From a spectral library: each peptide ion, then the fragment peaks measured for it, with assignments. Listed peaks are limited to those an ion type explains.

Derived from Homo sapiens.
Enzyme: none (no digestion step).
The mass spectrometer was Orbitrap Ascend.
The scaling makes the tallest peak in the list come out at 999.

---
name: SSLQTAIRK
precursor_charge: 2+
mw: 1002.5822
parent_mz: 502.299
mz_array: [129.102, 130.086, 147.076, 147.113, 175.072, 270.145, 303.214, 349.720, 350.210, 358.726, 416.299, 487.336, 588.385, 698.430, 699.417, 716.443, 811.516, 829.527, 857.484, 916.557, 1003.591]
intensity_array: [54, 129, 41, 38, 16, 83, 27, 29, 27, 18, 28, 93, 281, 36, 45, 253, 18, 262, 33, 93, 999]
ann: ["y1-H2O", "y1-NH3", "a2", "y1", "b2", "b3-H2O", "y2", "y6-H2O^2", "y6-NH3^2", "y6^2", "y3", "y4", "y5", "y6-H2O", "y6-NH3", "y6", "y7-H2O", "y7", "b8", "y8", "precursor"]
Estimated confidence: 99%

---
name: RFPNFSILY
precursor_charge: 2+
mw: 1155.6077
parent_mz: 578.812
mz_array: [120.081, 136.076, 182.082, 295.166, 515.273, 662.343, 731.359, 749.375, 834.463, 862.457, 947.545, 975.543]
intensity_array: [173, 564, 588, 232, 64, 72, 633, 336, 559, 999, 116, 403]
ann: ["F immonium", "Y immonium", "y1", "y2", "b4", "b5", "b6-H2O", "b6", "a7", "b7", "a8", "b8"]
Estimated confidence: 98%

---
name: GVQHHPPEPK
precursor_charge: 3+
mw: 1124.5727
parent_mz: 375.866
mz_array: [110.071, 129.102, 130.086, 147.113, 157.097, 195.113, 199.108, 209.092, 226.156, 227.103, 235.119, 244.166, 247.131, 266.126, 275.126, 284.162, 324.156, 352.690, 355.198, 403.185, 422.215, 441.716, 461.215, 470.261, 476.245, 476.738, 531.281, 549.305, 559.275, 567.315, 704.377]
intensity_array: [273, 999, 169, 179, 47, 60, 52, 35, 102, 102, 31, 691, 55, 62, 133, 137, 344, 49, 134, 121, 90, 135, 71, 242, 88, 93, 142, 60, 132, 849, 152]
ann: ["H immonium", "a2", "y1-NH3", "y1", "b2", "internal PP", "internal PE-CO", "internal PE-H2O", "y2-H2O", "internal PE", "internal HP", "y2", "internal HH-CO", "internal QH", "internal HH", "y5^2", "internal PPE", "y6^2", "y3-H2O", "internal QHH", "b4", "b8^2", "internal HPPE", "y4", "y8-H2O^2", "y8-NH3^2", "a5", "y5-H2O", "b5", "y5", "y6"]
Estimated confidence: 99%